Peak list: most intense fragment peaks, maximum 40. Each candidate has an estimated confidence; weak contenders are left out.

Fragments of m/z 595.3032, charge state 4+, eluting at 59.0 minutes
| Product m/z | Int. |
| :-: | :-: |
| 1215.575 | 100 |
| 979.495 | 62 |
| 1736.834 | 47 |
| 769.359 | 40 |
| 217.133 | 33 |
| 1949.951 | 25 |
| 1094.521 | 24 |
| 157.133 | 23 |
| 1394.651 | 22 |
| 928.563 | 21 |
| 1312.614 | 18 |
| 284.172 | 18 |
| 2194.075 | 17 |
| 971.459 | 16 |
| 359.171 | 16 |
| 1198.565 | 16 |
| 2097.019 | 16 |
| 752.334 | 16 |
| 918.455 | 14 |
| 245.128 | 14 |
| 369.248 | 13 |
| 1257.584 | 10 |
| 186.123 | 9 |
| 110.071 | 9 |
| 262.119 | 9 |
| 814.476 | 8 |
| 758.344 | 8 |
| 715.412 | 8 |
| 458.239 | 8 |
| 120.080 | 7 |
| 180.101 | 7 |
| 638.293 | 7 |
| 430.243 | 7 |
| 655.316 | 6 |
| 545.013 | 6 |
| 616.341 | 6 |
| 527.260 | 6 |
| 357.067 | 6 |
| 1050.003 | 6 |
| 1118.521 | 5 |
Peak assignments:
110.071  immonium H
120.080  immonium F
157.133  a_2
217.133  internal PF-CO
245.128  internal PF
262.119  internal FN
284.172  y_2
359.171  internal PFN
458.239  internal PFNV
527.260  y_4
638.293  y_5-NH3
655.316  y_5
752.334  y_6-NH3
769.359  y_6
918.455  y_15(2+)
979.495  y_8
1094.521  y_9
1257.584  y_10
1394.651  y_11
1736.834  y_14
1949.951  y_16
2097.019  y_17
2194.075  y_18
Potential peptides: {"LAPFNVTLQHYDPINQQDHK": 0.99}
Formula: C107H160N30O32; Calculated mass: 2377.1815 Da; Mass error: +0.9 ppm; Cleavages seen: 13 of 19; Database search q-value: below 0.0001; Precursor neutral mass: 2377.184 Da; Order not fixed by the main ion series: L1-A2, T7-Q9, P13-I14, Q17-D18, H19-K20

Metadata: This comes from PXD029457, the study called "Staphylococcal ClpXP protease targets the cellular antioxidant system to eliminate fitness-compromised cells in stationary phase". organism=Staphylococcus aureus. Proteins were proteolysed with trypsin. Measured on Orbitrap Fusion Lumos.